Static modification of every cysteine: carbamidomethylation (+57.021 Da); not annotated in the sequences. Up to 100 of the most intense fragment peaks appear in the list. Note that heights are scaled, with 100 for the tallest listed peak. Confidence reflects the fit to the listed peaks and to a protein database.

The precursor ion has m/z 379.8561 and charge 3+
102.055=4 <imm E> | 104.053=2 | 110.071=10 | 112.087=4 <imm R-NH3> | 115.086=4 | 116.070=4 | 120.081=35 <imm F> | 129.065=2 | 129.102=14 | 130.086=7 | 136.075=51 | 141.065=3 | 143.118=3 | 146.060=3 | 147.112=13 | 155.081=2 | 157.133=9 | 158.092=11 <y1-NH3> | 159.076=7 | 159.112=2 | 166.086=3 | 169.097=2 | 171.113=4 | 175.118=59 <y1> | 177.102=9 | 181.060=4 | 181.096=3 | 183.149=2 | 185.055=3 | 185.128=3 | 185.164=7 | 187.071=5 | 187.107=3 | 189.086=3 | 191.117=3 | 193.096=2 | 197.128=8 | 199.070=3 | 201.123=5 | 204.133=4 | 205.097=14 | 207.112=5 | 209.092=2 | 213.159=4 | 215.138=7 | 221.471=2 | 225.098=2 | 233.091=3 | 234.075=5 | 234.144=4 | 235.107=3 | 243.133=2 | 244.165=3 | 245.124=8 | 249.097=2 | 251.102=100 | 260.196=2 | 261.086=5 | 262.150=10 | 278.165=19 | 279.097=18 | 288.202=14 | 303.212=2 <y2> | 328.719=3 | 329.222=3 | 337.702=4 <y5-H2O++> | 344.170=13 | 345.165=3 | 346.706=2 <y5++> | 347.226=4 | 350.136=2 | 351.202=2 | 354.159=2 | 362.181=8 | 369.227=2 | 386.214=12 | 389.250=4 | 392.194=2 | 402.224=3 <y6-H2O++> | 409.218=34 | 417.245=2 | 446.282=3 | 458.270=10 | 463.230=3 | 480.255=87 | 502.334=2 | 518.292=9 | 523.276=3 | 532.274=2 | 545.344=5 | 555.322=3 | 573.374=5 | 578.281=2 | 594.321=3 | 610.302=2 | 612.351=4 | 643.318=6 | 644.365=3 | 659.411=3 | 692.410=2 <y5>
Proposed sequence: DNSEEFLKR [0.80]
Neutral mass: 1136.546 Da

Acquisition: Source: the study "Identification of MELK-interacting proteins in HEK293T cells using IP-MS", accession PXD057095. Sample origin: Homo sapiens. Sample details: strain: HEK293T; material: cell lysate; extract: anti-FLAG immunoprecipitate, 3×FLAG peptide eluate; time: 48 h after transfection. Enzyme: trypsin. Data were collected with HCD fragmentation on Q Exactive HF.